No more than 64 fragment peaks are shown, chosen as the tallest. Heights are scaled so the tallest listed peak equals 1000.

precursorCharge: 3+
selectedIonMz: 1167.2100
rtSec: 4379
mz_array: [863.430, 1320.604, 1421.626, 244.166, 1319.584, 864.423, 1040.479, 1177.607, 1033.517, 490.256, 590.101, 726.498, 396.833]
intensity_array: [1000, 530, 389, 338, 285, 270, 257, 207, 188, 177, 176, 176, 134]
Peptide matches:
1. LVDKDGGNTKYDEGLDDEITGDDGIPFEVSER as its M+1 isotope	possible
Neutral mass: 3498.608 Da (M+1 peak)
Fragment assignments: 490.256 (y4); 863.430 (y7); 1033.517 (y9); 1320.604 (y12)

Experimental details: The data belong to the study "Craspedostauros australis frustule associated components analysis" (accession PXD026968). Derived from Craspedostauros australis. Sample details: material: frustule (cell wall) extract. Proteins were proteolysed with trypsin. Mass spectrometer used: Q Exactive HF.